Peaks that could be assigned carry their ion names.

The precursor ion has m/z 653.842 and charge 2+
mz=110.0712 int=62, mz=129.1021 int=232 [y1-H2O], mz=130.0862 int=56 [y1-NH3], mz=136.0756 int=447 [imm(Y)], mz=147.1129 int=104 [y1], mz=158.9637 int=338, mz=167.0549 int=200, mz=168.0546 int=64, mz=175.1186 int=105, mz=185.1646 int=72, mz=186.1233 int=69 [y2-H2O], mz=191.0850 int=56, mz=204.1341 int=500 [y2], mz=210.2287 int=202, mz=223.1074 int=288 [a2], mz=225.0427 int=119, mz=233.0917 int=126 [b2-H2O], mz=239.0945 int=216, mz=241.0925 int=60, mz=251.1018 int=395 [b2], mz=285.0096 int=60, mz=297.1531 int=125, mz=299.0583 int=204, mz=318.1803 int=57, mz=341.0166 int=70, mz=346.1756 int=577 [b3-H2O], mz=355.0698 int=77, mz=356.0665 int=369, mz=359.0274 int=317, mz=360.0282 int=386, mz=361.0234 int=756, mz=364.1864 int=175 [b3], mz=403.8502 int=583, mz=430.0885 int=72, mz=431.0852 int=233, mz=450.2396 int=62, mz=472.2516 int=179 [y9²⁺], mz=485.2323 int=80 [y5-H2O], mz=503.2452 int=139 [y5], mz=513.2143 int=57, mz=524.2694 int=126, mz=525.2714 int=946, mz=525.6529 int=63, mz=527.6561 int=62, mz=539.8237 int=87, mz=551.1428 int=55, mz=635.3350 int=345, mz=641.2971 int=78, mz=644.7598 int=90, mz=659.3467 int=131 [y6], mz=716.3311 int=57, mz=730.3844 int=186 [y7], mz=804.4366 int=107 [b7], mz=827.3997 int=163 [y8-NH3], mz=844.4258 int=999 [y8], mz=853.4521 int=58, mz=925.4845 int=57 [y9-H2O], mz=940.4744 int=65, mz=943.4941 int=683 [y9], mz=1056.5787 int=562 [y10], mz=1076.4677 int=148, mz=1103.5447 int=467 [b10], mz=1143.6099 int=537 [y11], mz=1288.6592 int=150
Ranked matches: {"YSLVNARPSDGK": 0.99}
Mods: none | Molecular formula: C56H91N17O19 | Monoisotopic mass: 1305.6677 Da | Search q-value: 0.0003 | Protein's organism: Nitrososphaera viennensis | Order not fixed by the main ion series: P8-D10

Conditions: Organism: Nitrososphaera viennensis EN76. Sample details: strain: EN76; material: membrane fraction; medium: freshwater medium with ammonium chloride and pyruvate; setting: continuous bioreactor culture; extract: n-dodecyl-beta-D-maltoside solubilised membrane proteins, gel bands. Proteolytic enzyme: trypsin. The instrument in this experiment was Q Exactive HF. Note that fragments of known charge are reported as if singly charged.